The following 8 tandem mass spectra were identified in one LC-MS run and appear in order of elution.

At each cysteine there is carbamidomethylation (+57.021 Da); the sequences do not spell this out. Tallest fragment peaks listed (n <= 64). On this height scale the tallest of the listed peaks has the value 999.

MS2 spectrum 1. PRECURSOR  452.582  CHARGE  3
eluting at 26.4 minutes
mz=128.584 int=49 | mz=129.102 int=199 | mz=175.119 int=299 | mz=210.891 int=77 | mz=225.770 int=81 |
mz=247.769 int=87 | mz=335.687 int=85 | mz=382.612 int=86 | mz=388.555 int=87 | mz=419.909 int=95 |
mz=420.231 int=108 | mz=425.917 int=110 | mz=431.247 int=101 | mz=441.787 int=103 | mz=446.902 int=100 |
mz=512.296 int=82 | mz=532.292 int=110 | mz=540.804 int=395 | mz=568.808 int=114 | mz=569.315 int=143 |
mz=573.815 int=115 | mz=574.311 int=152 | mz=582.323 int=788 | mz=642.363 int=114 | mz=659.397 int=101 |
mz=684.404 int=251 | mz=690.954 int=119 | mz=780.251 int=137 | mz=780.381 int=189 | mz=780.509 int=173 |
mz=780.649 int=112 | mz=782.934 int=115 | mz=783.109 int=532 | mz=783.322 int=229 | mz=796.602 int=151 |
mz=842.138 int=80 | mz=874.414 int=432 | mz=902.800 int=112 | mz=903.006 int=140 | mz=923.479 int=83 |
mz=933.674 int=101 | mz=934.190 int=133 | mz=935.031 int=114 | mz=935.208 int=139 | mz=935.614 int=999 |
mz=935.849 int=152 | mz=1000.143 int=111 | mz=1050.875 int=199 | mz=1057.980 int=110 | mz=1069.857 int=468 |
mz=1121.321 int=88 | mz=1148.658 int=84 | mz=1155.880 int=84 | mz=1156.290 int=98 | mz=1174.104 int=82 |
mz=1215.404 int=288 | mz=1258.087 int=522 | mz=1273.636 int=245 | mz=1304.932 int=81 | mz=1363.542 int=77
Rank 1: KM[+15.9949]GNHLTNLRR
How sure: strong
Competing matches: none in contention
Elemental formula: C55H98N22O16S; Bond coverage: 4 of 10; Precursor neutral mass: 1354.724 Da
Peak annotations: y1 = 175.119, parent-CH4SO+++ = 431.247, parent-NH3+++ = 446.902, y8++ = 512.296, y9-NH3++ = 532.292, y9++ = 540.804, y5-NH3 = 642.363, y5 = 659.397, b7-H2O = 780.381

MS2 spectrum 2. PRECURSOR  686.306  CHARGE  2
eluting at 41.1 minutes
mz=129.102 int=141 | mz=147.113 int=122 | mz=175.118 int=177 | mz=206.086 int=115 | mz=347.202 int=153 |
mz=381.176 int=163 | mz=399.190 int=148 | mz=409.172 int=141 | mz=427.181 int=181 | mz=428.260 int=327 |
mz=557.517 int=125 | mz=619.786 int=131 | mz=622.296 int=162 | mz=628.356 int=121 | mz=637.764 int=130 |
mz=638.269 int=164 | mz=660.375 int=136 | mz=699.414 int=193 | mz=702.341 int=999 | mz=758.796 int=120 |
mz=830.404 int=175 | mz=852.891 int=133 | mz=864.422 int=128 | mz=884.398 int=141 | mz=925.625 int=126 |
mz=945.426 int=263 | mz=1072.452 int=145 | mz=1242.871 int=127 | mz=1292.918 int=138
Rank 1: [-17.0265]-QESVDQPEETAR
How sure: strong
Competing matches: none in contention
Elemental formula: C55H86N16O25; Bond coverage: 5 of 11; Protein match: Spectrin beta chain (Sptbn4, Q8VIE5); Position in protein: 2248-2259; Precursor neutral mass: 1370.597 Da
Peak annotations: y1 = 175.118, y3 = 347.202, a4 = 399.190, b4-H2O = 409.172, b4 = 427.181, y6 = 702.341, y7 = 830.404, y8 = 945.426

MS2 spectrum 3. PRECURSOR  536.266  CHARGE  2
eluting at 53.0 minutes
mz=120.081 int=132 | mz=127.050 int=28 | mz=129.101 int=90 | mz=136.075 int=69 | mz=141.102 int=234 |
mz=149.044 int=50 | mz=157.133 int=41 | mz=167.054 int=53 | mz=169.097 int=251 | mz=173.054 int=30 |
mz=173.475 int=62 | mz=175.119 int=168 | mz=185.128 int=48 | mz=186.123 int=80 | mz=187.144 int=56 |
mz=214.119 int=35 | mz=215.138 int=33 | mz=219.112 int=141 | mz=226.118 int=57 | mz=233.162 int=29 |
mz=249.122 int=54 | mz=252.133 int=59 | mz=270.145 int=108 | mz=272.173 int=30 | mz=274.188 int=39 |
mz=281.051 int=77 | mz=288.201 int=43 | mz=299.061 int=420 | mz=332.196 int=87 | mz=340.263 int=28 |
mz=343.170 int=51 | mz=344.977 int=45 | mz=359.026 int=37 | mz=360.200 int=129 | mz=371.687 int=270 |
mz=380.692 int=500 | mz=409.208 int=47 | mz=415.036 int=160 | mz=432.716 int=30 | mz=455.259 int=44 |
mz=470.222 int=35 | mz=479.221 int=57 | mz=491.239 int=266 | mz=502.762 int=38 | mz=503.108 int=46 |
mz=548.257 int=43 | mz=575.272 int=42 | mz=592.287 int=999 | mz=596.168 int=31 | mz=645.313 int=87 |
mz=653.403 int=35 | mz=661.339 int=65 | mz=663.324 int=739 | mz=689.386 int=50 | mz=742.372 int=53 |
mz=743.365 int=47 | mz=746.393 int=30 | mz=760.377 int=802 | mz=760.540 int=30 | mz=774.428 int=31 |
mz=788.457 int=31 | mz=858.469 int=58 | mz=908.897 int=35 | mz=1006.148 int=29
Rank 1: [-17.0265]-QSIPATMNAR
How sure: very strong
Competing matches: none in contention
Elemental formula: C44H74N14O15S; Bond coverage: 6 of 9; Protein match: Tenascin-R (Tnr, Q8BYI9); Position in protein: 674-683; Precursor neutral mass: 1070.517 Da
Peak annotations: PA-CO internal = 141.102, PA internal = 169.097, y1 = 175.119, PAT-H2O internal = 252.133, PAT internal = 270.145, y3-NH3 = 343.170, y3 = 360.200, y7-H2O++ = 371.687, y7++ = 380.692, b4 = 409.208, y4 = 491.239, y5 = 592.287, y6-H2O = 645.313, y6 = 663.324, y7-H2O = 742.372, y7 = 760.377

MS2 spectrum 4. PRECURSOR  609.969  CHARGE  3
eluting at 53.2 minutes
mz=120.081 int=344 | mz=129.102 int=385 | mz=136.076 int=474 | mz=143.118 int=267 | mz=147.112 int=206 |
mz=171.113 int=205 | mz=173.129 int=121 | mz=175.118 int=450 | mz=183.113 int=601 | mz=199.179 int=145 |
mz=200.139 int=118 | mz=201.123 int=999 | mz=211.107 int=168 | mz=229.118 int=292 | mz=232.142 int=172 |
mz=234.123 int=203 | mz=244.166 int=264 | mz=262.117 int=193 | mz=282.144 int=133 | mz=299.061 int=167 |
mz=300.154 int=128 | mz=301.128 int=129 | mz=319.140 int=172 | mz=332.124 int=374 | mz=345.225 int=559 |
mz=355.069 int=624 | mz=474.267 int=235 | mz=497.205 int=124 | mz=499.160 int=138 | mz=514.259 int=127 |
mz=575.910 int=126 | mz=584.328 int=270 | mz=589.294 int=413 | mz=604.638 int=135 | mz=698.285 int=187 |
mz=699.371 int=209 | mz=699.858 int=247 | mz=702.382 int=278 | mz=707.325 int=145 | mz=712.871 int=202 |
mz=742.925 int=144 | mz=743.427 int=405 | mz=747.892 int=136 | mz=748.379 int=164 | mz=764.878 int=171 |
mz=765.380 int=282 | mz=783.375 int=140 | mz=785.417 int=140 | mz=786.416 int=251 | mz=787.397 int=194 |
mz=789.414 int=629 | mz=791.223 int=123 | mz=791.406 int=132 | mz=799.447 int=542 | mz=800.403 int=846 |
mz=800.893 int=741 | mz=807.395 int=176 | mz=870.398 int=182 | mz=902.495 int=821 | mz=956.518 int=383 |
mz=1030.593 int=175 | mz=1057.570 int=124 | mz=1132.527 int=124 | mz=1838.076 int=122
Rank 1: EVAMDDHKLSLDELGR
How sure: very strong
Competing matches: none in contention
Elemental formula: C76H126N22O28S; Bond coverage: 12 of 15; Protein match: Sodium/potassium-transporting ATPase subunit alpha-2 (Atp1a2, Q6PIE5); Position in protein: 36-51; Precursor neutral mass: 1826.885 Da
Peak annotations: y1 = 175.118, a2 = 201.123, b2-H2O = 211.107, b2 = 229.118, y2 = 232.142, b3-H2O = 282.144, b3 = 300.154, y3 = 345.225, y4 = 474.267, MDDH internal = 499.160, y10++ = 584.328, y5 = 589.294, y6 = 702.382, y13++ = 764.878, y13++ isotope = 765.380, y7 = 789.414, y14++ = 800.403, y8 = 902.495, y9 = 1030.593

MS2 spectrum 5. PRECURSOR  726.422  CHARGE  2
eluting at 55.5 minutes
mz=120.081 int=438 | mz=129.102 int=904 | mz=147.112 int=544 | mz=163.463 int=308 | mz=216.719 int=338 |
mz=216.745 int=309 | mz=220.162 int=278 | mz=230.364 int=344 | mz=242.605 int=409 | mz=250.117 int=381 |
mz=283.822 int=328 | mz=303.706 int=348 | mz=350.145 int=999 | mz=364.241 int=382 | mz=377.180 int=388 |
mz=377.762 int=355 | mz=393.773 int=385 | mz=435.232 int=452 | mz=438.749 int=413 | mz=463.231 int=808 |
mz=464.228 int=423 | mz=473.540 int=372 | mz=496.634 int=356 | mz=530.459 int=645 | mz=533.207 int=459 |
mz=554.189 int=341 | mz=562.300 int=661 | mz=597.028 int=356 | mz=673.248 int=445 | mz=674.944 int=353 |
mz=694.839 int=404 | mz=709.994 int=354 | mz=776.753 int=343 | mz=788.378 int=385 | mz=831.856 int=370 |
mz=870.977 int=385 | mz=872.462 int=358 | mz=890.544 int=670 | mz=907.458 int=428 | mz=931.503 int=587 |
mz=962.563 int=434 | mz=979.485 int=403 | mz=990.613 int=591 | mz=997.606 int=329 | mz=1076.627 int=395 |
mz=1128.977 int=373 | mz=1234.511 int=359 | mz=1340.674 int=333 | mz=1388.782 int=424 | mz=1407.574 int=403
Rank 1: [-17.0265]-QTHLVLQQFVKK
How sure: strong
Competing matches: none in contention
Elemental formula: C68H110N18O17; Bond coverage: 5 of 11; Protein match: Cytochrome P450 2J5 (Cyp2j5, O54749); Position in protein: 63-74; Precursor neutral mass: 1450.829 Da
Peak annotations: imm F = 120.081, y1-H2O = 129.102, y1 = 147.112, b3 = 350.145, a4 = 435.232, b4 = 463.231, b5 = 562.300, y7 = 890.544, b8 = 931.503

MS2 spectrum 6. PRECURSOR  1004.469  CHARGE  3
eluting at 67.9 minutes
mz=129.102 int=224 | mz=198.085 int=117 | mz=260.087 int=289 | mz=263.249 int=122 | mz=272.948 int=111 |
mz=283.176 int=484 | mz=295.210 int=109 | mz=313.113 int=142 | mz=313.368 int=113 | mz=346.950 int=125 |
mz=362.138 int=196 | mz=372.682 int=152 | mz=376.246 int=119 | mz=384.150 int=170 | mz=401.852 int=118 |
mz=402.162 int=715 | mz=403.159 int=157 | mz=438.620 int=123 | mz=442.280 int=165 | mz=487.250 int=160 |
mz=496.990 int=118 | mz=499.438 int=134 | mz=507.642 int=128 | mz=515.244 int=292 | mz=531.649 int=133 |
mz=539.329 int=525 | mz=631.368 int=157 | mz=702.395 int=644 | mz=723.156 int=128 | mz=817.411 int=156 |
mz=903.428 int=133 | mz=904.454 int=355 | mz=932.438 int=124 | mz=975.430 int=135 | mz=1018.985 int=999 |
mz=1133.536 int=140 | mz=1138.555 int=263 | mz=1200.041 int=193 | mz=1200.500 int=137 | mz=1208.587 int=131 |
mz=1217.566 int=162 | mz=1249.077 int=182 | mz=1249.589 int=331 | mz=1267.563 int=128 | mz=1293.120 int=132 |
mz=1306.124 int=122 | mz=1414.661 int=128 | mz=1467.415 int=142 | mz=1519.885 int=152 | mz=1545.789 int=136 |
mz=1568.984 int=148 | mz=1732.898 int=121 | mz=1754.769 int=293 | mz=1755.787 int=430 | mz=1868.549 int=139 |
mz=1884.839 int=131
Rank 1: SGDAAIVDM[+15.9949]VPGKPMCVESFSDYPPLGR
How sure: strong
Competing matches: none in contention
Elemental formula: C130H203N33O43S3; Bond coverage: 11 of 27; Protein match: Elongation factor 1-alpha 1 (Eef1a1, P10126); Position in protein: 396-423; Precursor neutral mass: 3010.385 Da
Peak annotations: b3 = 260.087, PGK internal = 283.176, b4-H2O = 313.113, VDM[+15.9949] internal = 362.138, b5-H2O = 384.150, b5 = 402.162, y4 = 442.280, a6 = 487.250, b6 = 515.244, y5 = 539.329, y6 = 702.395, y7 = 817.411, y8 = 904.454, b10 = 975.430, y18++ = 1018.985, y20-NH3++ = 1133.536, y10 = 1138.555, y22++ = 1249.077, y11-H2O = 1249.589, y15 = 1754.769

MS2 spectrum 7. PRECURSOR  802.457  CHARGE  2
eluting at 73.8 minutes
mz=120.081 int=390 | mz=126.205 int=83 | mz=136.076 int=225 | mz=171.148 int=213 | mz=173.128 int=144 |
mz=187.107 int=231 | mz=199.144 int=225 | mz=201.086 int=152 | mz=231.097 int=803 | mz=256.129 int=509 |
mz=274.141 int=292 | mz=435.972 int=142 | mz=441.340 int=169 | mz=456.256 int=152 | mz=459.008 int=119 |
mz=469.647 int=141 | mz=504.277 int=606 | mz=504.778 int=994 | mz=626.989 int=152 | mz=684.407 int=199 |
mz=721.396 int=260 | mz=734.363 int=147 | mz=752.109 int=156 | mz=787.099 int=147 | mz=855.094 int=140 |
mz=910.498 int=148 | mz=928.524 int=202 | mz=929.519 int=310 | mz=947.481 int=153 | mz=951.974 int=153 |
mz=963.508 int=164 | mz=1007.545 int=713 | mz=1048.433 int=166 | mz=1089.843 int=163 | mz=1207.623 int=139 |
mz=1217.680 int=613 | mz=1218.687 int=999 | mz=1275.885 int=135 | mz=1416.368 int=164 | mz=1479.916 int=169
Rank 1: SVSIPIPPEPLALDR
How sure: strong
Competing matches: none in contention
Elemental formula: C73H122N18O22; Bond coverage: 6 of 14; Protein match: Protein piccolo (Pclo, Q9QYX7); Position in protein: 2626-2640; Precursor neutral mass: 1602.899 Da
Peak annotations: b2 = 187.107, b3-H2O = 256.129, b3 = 274.141, y4-H2O = 456.256, y9++ = 504.277, y6 = 684.407, y8 = 910.498, y9 = 1007.545, y11 = 1217.680

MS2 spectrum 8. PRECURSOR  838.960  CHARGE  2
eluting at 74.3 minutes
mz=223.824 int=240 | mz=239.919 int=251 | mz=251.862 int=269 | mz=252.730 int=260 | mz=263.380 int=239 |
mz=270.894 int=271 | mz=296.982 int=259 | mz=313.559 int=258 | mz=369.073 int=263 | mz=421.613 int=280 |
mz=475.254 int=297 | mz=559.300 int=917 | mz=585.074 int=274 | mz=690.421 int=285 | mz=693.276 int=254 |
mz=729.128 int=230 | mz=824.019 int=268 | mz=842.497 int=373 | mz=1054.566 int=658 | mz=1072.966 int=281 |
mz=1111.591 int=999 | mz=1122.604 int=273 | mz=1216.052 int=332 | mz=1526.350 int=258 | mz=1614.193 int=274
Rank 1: LLGPNAGPDGLIPWTR
How sure: strong
Competing matches: none in contention
Elemental formula: C77H121N21O21; Bond coverage: 4 of 15; Protein match: Signal transducer and activator of transcription 1 (Stat1, P42225); Position in protein: 526-541; Precursor neutral mass: 1675.905 Da
Peak annotations: y4 = 559.300, y7 = 842.497, y9 = 1054.566, y10 = 1111.591

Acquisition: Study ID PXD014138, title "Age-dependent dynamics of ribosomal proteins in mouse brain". This sample is of Mus musculus origin. The peptides come from proteins digested with trypsin. Mass spectrometer: Orbitrap Fusion.